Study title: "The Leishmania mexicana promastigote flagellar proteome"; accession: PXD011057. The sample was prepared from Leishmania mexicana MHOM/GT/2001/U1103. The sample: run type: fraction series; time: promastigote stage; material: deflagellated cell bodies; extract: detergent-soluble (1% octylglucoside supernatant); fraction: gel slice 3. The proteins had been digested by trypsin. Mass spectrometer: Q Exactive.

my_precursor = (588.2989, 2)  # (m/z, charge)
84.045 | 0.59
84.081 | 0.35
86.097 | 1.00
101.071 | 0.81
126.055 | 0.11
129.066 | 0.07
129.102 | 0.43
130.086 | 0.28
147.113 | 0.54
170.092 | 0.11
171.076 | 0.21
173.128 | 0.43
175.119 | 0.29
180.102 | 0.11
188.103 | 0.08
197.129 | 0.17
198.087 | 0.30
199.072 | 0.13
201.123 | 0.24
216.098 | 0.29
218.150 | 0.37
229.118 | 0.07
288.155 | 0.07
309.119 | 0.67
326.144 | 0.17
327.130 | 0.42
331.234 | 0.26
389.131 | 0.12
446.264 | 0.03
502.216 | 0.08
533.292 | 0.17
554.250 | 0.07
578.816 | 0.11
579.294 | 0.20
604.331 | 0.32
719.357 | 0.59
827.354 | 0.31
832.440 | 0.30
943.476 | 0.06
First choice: QSQLDASDLAK
Match confidence: 99%
Modifications: none
Formula: C48H82N14O20
Calculated mass: 1174.5830 Da
Intensity explained: 77%
Bonds covered: 9 of 10
Protein match: Paraflagellar rod protein 2C (LMXM_16_1430, E9AQV6)
Residues: 234-244
Precursor neutral mass: 1174.583 Da
Residues whose order the peaks leave open: Q1-S2
Labelled peaks: 147.113 -> y1 | 218.150 -> y2 | 331.234 -> y3 | 446.264 -> y4 | 533.292 -> y5 | 604.331 -> y6 | 719.357 -> y7 | 832.440 -> y8 | 216.098 -> b2 | 129.102 -> y1-H2O | 130.086 -> y1-NH3 | 201.123 -> y2-NH3 | 943.476 -> y9-NH3 | 198.087 -> b2-H2O | 199.072 -> b2-NH3 | 326.144 -> b3-H2O | 327.130 -> b3-NH3 | 827.354 -> b8-H2O | 101.071 -> a1 | 188.103 -> a2 | 579.294 -> parent-H2O 2+ | 229.118 -> internal LD | 389.131 -> internal DASD | 84.045 -> imm(Q-NH3) | 84.081 -> imm(K-NH3) | 86.097 -> imm(L/I)